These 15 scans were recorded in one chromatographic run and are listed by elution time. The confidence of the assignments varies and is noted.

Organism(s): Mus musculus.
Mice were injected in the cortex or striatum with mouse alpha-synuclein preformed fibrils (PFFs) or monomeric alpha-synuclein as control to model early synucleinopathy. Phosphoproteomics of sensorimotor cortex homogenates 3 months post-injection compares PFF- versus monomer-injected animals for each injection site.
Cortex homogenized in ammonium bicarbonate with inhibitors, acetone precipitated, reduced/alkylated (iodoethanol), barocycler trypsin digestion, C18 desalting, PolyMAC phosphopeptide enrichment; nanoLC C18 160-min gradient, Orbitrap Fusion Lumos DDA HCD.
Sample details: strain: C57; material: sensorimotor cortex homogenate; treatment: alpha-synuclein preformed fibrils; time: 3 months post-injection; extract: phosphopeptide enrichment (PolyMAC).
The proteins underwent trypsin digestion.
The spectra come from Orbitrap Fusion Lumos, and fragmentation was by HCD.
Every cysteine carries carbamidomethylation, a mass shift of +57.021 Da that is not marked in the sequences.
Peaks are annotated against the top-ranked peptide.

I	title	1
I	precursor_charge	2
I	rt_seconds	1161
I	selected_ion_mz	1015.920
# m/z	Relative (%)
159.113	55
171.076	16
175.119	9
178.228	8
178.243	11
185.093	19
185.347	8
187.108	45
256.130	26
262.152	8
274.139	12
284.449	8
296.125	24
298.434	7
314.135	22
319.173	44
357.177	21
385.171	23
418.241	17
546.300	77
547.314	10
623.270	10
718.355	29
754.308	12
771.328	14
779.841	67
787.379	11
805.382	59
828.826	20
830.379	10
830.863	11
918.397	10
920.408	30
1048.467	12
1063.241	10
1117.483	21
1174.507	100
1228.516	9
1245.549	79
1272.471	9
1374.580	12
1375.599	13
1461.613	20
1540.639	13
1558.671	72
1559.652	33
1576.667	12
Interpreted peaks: [(175.12, "y1+"), (262.15, "y2+"), (319.17, "y3+"), (418.24, "y4+"), (546.30, "y6+"), (718.36, "y8+"), (805.38, "y9+"), (920.41, "y10+"), (1048.47, "y11+"), (828.83, "y17++"), (187.11, "b2+"), (274.14, "b3+"), (787.38, "y9-H2O+"), (1117.48, "y12-H3PO4+"), (1174.51, "y13-H3PO4+"), (1245.55, "y14-H3PO4+"), (623.27, "y14-H3PO4++"), (1374.58, "y15-H3PO4+"), (1461.61, "y16-H3PO4+"), (1558.67, "y17-H3PO4+"), (779.84, "y17-H3PO4++"), (256.13, "b3-H2O+"), (357.18, "b4-H2O+"), (159.11, "a2+"), (185.09, "int PS"), (296.13, "int PSE-H2O"), (314.14, "int PSE"), (385.17, "int PSEA")]
Peptide: SVSTPSEAGS[Phospho]QDSGDGAVGSR
Estimated confidence: near certain, 99%
Other contenders: none in contention
Calculated monoisotopic mass: 2029.8226 Da | Matched intensity: 81%

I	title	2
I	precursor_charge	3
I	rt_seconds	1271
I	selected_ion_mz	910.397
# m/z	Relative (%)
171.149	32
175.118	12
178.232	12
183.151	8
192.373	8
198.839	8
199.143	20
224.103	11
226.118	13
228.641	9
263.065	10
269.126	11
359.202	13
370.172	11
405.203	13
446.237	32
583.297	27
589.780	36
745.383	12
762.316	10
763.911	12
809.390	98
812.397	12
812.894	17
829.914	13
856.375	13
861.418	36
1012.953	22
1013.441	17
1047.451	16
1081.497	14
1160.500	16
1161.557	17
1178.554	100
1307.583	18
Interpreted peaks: [(175.12, "y1+"), (359.20, "y3+"), (446.24, "y4+"), (583.30, "y5+"), (809.39, "y7+"), (405.20, "y7++"), (1081.50, "y10+"), (1178.55, "y11+"), (589.78, "y11++"), (1307.58, "y12+"), (856.38, "y16++"), (1012.95, "y19++"), (199.14, "b2+"), (1047.45, "y20-H3PO4++"), (171.15, "a2+"), (226.12, "int QP"), (269.13, "int NGP"), (370.17, "int PGSQ")]
Peptide: VVNGPAS[Phospho]PSESTSEEPGSQPEHSPSR
Estimated confidence: very likely, 85%
Other contenders: none in contention
Calculated monoisotopic mass: 2728.1614 Da | Matched intensity: 69% | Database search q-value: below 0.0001

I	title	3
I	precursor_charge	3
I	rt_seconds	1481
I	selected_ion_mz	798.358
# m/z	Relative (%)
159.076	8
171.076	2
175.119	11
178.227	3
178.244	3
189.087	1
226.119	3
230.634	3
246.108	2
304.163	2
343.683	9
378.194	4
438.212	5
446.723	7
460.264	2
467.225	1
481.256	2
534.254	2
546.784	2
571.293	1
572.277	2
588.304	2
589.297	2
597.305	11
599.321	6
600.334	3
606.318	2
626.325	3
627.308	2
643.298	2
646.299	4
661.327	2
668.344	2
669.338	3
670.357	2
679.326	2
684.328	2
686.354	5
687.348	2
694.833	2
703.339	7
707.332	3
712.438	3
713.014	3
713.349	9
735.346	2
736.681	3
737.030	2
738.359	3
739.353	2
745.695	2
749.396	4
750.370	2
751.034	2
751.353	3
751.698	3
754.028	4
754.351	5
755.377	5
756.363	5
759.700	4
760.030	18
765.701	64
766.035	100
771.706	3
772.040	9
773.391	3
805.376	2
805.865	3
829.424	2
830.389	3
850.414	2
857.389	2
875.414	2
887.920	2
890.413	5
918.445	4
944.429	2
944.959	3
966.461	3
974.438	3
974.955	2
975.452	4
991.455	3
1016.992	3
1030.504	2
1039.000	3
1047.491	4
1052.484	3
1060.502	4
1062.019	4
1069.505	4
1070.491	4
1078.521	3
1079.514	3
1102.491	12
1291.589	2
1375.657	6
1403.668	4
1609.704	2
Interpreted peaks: [(175.12, "y1+"), (304.16, "y2+"), (460.26, "y3+"), (230.63, "y3++"), (589.30, "y4+"), (686.35, "y5+"), (343.68, "y5++"), (1291.59, "y10+"), (646.30, "y10++"), (830.39, "y13++"), (159.08, "b2+"), (246.11, "b3+"), (890.41, "b8+"), (1102.49, "b10+"), (1403.67, "b13+"), (571.29, "y4-H2O+"), (572.28, "y4-NH3+"), (668.34, "y5-H2O+"), (669.34, "y5-NH3+"), (755.38, "y6-H3PO4+"), (378.19, "y6-H3PO4++"), (446.72, "y7-H3PO4++"), (546.78, "y9-H3PO4++"), (597.31, "y10-H3PO4++"), (703.34, "y12-H3PO4++"), (974.96, "y16-H3PO4++"), (805.38, "b15-H3PO4++"), (1375.66, "a13+"), (765.70, "precursor-H3PO4+++"), (766.04, "precursor-H3PO4+++ 13C"), (975.45, "y16-H3PO4++ 13C")]
Peptide: SASTNCLRPDTSLHS[Phospho]PERER
Estimated confidence: very likely, 85%
Other contenders: none in contention
Calculated monoisotopic mass: 2392.0591 Da | Matched intensity: 58%

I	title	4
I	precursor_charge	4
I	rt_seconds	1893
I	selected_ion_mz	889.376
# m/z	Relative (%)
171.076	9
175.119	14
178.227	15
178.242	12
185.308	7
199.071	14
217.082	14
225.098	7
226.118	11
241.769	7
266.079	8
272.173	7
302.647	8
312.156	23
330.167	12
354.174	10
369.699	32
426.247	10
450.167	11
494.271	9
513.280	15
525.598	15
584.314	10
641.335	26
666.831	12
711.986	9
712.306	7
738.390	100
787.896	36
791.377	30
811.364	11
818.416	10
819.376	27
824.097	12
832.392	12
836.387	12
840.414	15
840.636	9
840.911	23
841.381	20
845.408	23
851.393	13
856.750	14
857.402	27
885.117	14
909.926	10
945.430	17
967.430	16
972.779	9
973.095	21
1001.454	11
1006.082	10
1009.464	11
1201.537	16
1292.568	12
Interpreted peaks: [(175.12, "y1+"), (272.17, "y2+"), (426.25, "y4+"), (513.28, "y5+"), (584.31, "y6+"), (641.34, "y7+"), (738.39, "y8+"), (369.70, "y8++"), (787.90, "y16++"), (525.60, "y16+++"), (845.41, "y17++"), (909.93, "y18++"), (945.43, "y19++"), (711.99, "y21+++"), (217.08, "b2+"), (330.17, "b3+"), (836.39, "y17-H2O++"), (1001.45, "y20-NH3++"), (199.07, "b2-H2O+"), (312.16, "b3-H2O+"), (885.12, "precursor-NH3++++"), (226.12, "int PGA")]
Peptide: ESLLSGEGKGS[Phospho]T[Phospho]DDEAEDSRPNSGTHPGASPGPR
Estimated confidence: long shot, 35%
Other contenders: ESLLS[Phospho]GEGKGS[Phospho]TDDEAEDSRPNSGTHPGASPGPR [long shot, 30%]; ESLLS[Phospho]GEGKGST[Phospho]DDEAEDSRPNSGTHPGASPGPR [long shot, 20%]
The peaks do not settle the modification site.

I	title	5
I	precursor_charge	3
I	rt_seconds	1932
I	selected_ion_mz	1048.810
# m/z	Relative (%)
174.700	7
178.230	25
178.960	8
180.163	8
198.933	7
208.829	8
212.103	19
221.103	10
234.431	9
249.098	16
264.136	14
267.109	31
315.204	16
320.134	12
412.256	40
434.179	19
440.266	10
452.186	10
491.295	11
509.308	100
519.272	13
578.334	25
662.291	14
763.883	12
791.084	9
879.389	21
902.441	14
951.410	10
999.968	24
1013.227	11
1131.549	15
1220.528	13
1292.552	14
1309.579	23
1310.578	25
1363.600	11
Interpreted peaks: [(315.20, "y3+"), (412.26, "y4+"), (509.31, "y5+"), (267.11, "b2+"), (452.19, "b4+"), (879.39, "b8+"), (1309.58, "b13+"), (578.33, "y6-H3PO4+"), (763.88, "y15-H3PO4++"), (249.10, "b2-H2O+"), (320.13, "b3-H2O+"), (434.18, "b4-H2O+"), (662.29, "b6-H2O+"), (1220.53, "b12-H2O+"), (1292.55, "b13-NH3+"), (212.10, "int PN"), (1310.58, "b13+ 13C")]
Peptide: EHANIDAQSGSQAPNPSTTIS[Phospho]PGKS[Phospho]PPPAK
Estimated confidence: long shot, 25%
Other contenders: EHANIDAQSGSQAPNPS[Phospho]TTISPGKS[Phospho]PPPAK [long shot, 25%]; EHANIDAQSGSQAPNPSTT[Phospho]ISPGKS[Phospho]PPPAK [long shot, 20%]; EHANIDAQSGSQAPNPST[Phospho]TISPGKS[Phospho]PPPAK [long shot, 10%]
The peaks do not settle the modification site.

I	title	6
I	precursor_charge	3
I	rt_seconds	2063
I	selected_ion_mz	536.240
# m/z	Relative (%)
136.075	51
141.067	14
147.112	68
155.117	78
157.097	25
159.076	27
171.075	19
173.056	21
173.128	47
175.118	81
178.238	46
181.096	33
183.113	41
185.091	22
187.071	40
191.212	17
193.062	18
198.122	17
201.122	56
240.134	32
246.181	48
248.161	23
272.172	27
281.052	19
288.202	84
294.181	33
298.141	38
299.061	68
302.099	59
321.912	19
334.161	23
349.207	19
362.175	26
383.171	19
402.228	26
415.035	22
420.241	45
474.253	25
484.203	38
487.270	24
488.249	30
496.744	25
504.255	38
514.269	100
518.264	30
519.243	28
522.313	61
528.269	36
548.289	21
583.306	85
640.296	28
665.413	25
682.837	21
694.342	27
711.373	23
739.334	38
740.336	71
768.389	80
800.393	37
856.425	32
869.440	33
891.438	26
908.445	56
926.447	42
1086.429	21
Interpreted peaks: [(147.11, "y1+"), (248.16, "y2+"), (349.21, "y3+"), (420.24, "y4+"), (583.31, "y5+"), (711.37, "y6+"), (768.39, "y7+"), (869.44, "y8+"), (926.45, "y9+"), (402.23, "y4-H2O+"), (694.34, "y6-NH3+"), (908.45, "y9-H2O+"), (504.26, "y10-H2O++"), (183.11, "b2-H3PO4+"), (298.14, "b3-H3PO4+"), (484.20, "b5-H3PO4+"), (640.30, "b7-H3PO4+"), (302.10, "int DGE"), (136.08, "imm(Y)")]
Peptide: S[Phospho]LDGEVGTGQYATTK
Estimated confidence: near certain, 98%
Other contenders: none in contention
Calculated monoisotopic mass: 1605.6923 Da | Matched intensity: 33% | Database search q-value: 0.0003

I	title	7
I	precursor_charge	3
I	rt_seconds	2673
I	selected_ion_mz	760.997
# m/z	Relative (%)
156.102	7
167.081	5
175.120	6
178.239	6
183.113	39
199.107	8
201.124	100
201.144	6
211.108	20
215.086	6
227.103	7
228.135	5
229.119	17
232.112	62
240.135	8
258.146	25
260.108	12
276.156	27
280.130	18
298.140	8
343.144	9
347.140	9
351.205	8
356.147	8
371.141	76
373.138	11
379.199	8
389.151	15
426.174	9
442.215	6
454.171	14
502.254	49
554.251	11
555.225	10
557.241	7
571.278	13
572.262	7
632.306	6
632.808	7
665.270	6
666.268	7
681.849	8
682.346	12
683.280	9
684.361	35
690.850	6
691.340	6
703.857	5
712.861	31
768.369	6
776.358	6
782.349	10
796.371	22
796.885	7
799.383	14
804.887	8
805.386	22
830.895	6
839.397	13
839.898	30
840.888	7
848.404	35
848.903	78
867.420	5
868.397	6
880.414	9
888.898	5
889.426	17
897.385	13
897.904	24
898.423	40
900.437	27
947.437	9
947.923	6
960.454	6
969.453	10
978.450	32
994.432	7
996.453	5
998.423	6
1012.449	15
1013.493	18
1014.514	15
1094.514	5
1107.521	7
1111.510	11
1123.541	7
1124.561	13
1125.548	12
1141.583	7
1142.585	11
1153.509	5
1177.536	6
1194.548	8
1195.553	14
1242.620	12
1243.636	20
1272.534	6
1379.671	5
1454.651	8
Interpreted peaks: [(276.16, "y2+"), (502.25, "y4+"), (782.35, "y6+"), (998.42, "y8+"), (1111.51, "y9+"), (897.39, "y16++"), (229.12, "b2+"), (389.15, "b3+"), (258.15, "y2-H2O+"), (571.28, "y5-H3PO4+"), (684.36, "y6-H3PO4+"), (799.38, "y7-H3PO4+"), (900.44, "y8-H3PO4+"), (1141.58, "y10-H3PO4+"), (1242.62, "y11-H3PO4+"), (1379.67, "y12-H3PO4+"), (804.89, "y15-H3PO4++"), (848.40, "y16-H3PO4++"), (211.11, "b2-H2O+"), (371.14, "b3-H2O+"), (557.24, "b5-H2O+"), (201.12, "a2+"), (347.14, "int CVS"), (356.15, "int PEE")]
Peptide: EVCVSGGDHTQLTDLS[Phospho]PEEK
Estimated confidence: near certain, 99%
Other contenders: none in contention
Calculated monoisotopic mass: 2279.9617 Da | Matched intensity: 37% | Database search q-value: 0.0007

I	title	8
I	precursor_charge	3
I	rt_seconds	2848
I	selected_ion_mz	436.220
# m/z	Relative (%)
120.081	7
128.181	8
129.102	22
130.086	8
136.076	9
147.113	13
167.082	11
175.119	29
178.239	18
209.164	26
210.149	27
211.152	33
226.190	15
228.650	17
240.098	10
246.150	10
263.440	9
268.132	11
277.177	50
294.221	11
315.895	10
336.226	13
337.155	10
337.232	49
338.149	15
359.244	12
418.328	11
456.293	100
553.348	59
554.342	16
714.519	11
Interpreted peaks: [(175.12, "y1+"), (359.24, "y3+"), (456.29, "y4+"), (228.65, "y4++"), (553.35, "y5+"), (277.18, "y5++")]
Peptide: TSS[Phospho]PTSLPPLAR
Estimated confidence: toss-up, 50%
Other contenders: TS[Phospho]SPTSLPPLAR [long shot, 15%]; TSSPTS[Phospho]LPPLAR [long shot, 10%]; TSSPT[Phospho]SLPPLAR [long shot, 10%]
The peaks do not settle the modification site.

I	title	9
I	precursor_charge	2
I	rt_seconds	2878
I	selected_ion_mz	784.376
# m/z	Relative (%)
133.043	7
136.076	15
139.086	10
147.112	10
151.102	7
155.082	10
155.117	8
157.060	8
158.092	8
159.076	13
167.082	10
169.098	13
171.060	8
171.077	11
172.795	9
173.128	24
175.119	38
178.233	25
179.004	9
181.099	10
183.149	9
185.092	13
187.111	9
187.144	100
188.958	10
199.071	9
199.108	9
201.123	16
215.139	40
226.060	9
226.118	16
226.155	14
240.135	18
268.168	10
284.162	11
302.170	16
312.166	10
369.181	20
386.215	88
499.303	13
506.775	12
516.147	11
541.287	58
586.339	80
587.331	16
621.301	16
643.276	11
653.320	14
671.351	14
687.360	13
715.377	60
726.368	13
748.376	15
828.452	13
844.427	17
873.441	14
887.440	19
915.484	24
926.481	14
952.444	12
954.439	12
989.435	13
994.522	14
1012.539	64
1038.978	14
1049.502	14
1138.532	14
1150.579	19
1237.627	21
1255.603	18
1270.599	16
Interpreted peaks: [(175.12, "y1+"), (386.22, "y4+"), (499.30, "y5+"), (586.34, "y6+"), (715.38, "y7+"), (828.45, "y8+"), (915.48, "y9+"), (1012.54, "y10+"), (506.78, "y10++"), (215.14, "b2+"), (302.17, "b3+"), (158.09, "y1-NH3+"), (369.18, "y4-NH3+"), (994.52, "y10-H2O+"), (541.29, "y11-H3PO4++"), (1255.60, "y13-H3PO4+"), (284.16, "b3-H2O+"), (187.14, "a2+"), (155.08, "int PG"), (167.08, "int PS-H2O"), (173.13, "int IS-CO"), (185.09, "int PS"), (201.12, "int IS")]
Peptide: TISSS[Phospho]PSIESLPGGR
Estimated confidence: very likely, 90%
Other contenders: TISS[Phospho]SPSIESLPGGR [long shot, 5%]
The peaks do not settle the modification site.
Calculated monoisotopic mass: 1566.7291 Da | Matched intensity: 55%

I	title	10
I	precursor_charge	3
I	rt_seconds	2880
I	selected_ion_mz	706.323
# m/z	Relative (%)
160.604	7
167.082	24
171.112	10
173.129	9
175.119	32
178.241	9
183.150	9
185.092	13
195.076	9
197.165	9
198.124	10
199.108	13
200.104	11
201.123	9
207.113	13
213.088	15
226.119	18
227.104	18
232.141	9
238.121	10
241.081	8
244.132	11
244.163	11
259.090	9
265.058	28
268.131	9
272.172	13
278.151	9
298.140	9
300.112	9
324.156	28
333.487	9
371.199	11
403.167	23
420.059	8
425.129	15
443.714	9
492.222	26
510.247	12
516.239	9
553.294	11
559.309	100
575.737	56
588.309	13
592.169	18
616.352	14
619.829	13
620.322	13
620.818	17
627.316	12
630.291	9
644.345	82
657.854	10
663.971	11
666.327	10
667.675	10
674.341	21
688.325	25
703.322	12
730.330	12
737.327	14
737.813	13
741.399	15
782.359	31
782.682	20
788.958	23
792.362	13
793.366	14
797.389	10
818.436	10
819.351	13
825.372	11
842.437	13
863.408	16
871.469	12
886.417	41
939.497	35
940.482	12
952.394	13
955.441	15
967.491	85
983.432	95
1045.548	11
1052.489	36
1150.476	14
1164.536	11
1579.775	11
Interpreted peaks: [(559.31, "y5+"), (674.34, "y6+"), (886.42, "y8+"), (443.71, "y8++"), (1150.48, "y10+"), (575.74, "y10++"), (644.35, "b5+"), (741.40, "b6+"), (371.20, "b6++"), (967.49, "b8+"), (955.44, "y9-H3PO4+"), (1052.49, "y10-H3PO4+"), (688.33, "y13-H3PO4++"), (627.32, "b5-NH3+"), (819.35, "b14-H2O++"), (616.35, "a5+"), (939.50, "a8+"), (324.16, "int PPE"), (403.17, "int LEC"), (592.17, "int PS[Phospho]PDD")]
Peptide: KLECLPPEPS[Phospho]PDDPESVK
Estimated confidence: very likely, 90%
Other contenders: none in contention
Calculated monoisotopic mass: 2115.9436 Da | Matched intensity: 41% | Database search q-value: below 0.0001

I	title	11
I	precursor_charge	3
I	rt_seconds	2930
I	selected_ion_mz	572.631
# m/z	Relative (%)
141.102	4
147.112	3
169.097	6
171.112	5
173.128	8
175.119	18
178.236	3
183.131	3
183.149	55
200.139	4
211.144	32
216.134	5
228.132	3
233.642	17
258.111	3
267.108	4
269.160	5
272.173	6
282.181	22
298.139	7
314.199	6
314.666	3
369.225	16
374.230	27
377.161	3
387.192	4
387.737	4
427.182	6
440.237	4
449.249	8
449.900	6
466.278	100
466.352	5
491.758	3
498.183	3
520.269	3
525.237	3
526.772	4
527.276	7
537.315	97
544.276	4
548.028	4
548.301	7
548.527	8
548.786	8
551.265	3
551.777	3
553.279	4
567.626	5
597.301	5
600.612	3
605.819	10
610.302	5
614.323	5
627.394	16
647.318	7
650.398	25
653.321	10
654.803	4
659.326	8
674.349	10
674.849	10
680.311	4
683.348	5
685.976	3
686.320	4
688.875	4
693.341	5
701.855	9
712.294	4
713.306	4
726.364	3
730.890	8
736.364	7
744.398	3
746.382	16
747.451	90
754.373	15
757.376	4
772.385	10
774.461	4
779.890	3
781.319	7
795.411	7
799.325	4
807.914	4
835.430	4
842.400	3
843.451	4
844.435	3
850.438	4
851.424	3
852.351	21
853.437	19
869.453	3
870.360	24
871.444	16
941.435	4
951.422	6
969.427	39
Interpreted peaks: [(175.12, "y1+"), (272.17, "y2+"), (369.23, "y3+"), (466.28, "y4+"), (233.64, "y4++"), (537.32, "y5+"), (269.16, "y5++"), (650.40, "y6+"), (747.45, "y7+"), (374.23, "y7++"), (712.29, "b6+"), (799.33, "b7+"), (870.36, "b8+"), (969.43, "b9+"), (449.25, "y4-NH3+"), (614.32, "b6-H3PO4+"), (781.32, "b7-H2O+"), (772.39, "b8-H3PO4+"), (852.35, "b8-H2O+"), (871.44, "b9-H3PO4+"), (951.42, "b9-H2O+"), (525.24, "b10-NH3++"), (941.44, "a9+"), (141.10, "int AP-CO"), (169.10, "int AP"), (171.11, "int AV"), (183.15, "int PI-CO"), (211.14, "int PI"), (282.18, "int PIA")]
Peptide: KTSS[Phospho]LDSAVPIAPPPR
Estimated confidence: toss-up, 50%
Other contenders: KT[Phospho]SSLDSAVPIAPPPR [long shot, 25%]; KTS[Phospho]SLDSAVPIAPPPR [long shot, 20%]
The peaks do not settle the modification site.

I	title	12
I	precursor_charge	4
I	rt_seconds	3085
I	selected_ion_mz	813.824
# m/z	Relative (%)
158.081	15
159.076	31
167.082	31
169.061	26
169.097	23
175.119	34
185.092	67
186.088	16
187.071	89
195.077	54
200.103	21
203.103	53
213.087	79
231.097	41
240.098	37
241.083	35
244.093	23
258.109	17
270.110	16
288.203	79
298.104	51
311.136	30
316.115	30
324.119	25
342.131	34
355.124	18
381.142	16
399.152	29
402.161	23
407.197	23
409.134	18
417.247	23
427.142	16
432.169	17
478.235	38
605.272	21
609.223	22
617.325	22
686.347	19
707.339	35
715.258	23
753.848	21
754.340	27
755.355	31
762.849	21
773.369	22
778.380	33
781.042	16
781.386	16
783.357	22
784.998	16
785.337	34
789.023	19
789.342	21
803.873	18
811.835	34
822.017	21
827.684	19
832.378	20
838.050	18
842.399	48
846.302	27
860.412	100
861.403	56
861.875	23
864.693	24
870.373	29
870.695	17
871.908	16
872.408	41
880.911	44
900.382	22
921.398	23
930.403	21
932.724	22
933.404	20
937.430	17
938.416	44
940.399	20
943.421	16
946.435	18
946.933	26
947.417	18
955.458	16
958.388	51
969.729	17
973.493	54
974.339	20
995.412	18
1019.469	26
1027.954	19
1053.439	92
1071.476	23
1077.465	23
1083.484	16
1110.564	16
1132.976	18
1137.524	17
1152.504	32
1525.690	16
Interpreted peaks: [(175.12, "y1+"), (288.20, "y2+"), (417.25, "y3+"), (617.33, "y5+"), (958.39, "y8+"), (1071.48, "y9+"), (231.10, "b2+"), (686.35, "y6-H3PO4+"), (773.37, "y7-H3PO4+"), (860.41, "y8-H3PO4+"), (973.49, "y9-H3PO4+"), (1110.56, "y10-H3PO4+"), (811.84, "y14-H3PO4++"), (995.41, "y17-H3PO4++"), (213.09, "b2-H2O+"), (342.13, "b3-H2O+"), (399.15, "b4-H2O+"), (203.10, "a2+"), (298.10, "int EGE-H2O"), (316.12, "int EGE"), (432.17, "int YMH")]
Peptide: ETEGEEQAQYMHVGS[Phospho]CQHLSSS[Phospho]AEELR
Estimated confidence: likely, 80%
Other contenders: ETEGEEQAQYMHVGS[Phospho]CQHLSS[Phospho]SAEELR [long shot, 5%]
The peaks do not settle the modification site.

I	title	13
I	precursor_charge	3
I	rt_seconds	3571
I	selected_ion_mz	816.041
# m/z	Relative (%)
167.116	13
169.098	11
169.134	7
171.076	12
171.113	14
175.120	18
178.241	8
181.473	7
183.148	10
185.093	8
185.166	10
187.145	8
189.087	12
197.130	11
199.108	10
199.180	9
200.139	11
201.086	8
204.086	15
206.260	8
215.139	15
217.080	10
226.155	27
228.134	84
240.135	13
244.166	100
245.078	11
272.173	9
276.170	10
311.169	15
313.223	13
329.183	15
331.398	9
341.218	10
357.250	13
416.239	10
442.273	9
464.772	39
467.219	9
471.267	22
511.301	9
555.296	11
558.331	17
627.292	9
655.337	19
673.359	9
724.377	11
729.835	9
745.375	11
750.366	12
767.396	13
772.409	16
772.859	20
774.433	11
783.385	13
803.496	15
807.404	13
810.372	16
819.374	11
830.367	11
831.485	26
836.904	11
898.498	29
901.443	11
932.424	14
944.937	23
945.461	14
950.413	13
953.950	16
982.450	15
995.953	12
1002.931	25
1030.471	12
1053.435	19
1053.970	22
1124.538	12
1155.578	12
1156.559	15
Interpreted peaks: [(244.17, "y2+"), (357.25, "y3+"), (558.33, "y5+"), (673.36, "y6+"), (898.50, "y8+"), (627.29, "y11++"), (772.86, "y14++"), (830.37, "y15++"), (1002.93, "y18++"), (1053.44, "y19++"), (228.13, "b3+"), (341.22, "b4+"), (442.27, "b5+"), (226.16, "y2-H2O+"), (655.34, "y6-H2O+"), (950.41, "y17-H2O++"), (953.95, "y18-H3PO4++"), (200.14, "a3+"), (313.22, "a4+"), (783.39, "precursor-H3PO4+++"), (810.37, "precursor-NH3+++")]
Peptide: GGLLTSEEDSGFSTS[Phospho]PKDNSLPK
Estimated confidence: likely, 70%
Other contenders: GGLLTSEEDSGFS[Phospho]TSPKDNSLPK [long shot, 20%]; GGLLTSEEDSGFST[Phospho]SPKDNSLPK [long shot, 10%]
The peaks do not settle the modification site.

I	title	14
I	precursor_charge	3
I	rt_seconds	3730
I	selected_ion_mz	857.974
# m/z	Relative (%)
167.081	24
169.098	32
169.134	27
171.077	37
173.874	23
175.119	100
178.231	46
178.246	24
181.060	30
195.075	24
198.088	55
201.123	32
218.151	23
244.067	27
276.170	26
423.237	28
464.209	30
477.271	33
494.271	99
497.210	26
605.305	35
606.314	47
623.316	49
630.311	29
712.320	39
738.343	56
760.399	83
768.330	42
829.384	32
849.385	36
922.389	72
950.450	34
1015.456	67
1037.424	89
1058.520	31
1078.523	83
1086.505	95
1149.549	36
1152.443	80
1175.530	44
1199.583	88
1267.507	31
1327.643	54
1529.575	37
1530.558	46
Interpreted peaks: [(175.12, "y1+"), (423.24, "y3+"), (494.27, "y4+"), (623.32, "y5+"), (738.34, "y6+"), (605.31, "y5-H2O+"), (922.39, "y8-H3PO4+"), (1037.42, "y9-H3PO4+"), (1152.44, "y10-H3PO4+"), (1529.58, "y13-H3PO4+"), (198.09, "b2-H3PO4+")]
Peptide: QS[Phospho]TSADFKDFDDDS[Phospho]DDEATFR
Estimated confidence: toss-up, 55%
Other contenders: QSTS[Phospho]ADFKDFDDDS[Phospho]DDEATFR [long shot, 30%]; QST[Phospho]SADFKDFDDDS[Phospho]DDEATFR [long shot, 15%]
The peaks do not settle the modification site.

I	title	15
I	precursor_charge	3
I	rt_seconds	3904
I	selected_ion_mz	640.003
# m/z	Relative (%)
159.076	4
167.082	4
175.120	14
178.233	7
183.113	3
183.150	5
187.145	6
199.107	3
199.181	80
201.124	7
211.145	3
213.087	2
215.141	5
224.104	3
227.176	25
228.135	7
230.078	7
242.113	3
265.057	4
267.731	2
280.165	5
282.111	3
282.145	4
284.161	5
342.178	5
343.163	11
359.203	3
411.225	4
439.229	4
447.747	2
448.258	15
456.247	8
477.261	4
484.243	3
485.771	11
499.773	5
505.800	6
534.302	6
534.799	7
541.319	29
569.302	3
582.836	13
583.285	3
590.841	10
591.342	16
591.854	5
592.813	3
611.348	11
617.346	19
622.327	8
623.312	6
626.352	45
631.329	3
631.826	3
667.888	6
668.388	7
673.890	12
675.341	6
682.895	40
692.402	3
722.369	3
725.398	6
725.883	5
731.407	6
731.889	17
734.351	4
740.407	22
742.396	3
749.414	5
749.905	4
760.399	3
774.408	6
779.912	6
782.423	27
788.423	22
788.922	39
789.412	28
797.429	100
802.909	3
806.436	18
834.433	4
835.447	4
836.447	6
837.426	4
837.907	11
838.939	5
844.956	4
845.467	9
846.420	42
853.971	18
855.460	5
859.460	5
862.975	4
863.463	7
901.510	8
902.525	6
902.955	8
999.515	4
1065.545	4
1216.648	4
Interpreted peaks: [(175.12, "y1+"), (505.80, "y8++"), (541.32, "y9++"), (631.83, "y10++"), (675.34, "y11++"), (731.89, "y12++"), (846.42, "y14++"), (902.96, "y15++"), (227.18, "b2+"), (456.25, "b4+"), (582.84, "y10-H3PO4++"), (623.31, "y10-NH3++"), (626.35, "y11-H3PO4++"), (682.90, "y12-H3PO4++"), (740.41, "y13-H3PO4++"), (797.43, "y14-H3PO4++"), (837.91, "y14-NH3++"), (853.97, "y15-H3PO4++"), (199.18, "a2+"), (183.11, "int IS-H2O"), (201.12, "int IS"), (228.14, "int LN"), (230.08, "int ND"), (343.16, "int LND"), (439.23, "int NPNI")]
Peptide: LLNDIST[Phospho]ALRNPNIQR
Estimated confidence: near certain, 98%
Other contenders: none in contention
Calculated monoisotopic mass: 1916.9833 Da | Matched intensity: 51% | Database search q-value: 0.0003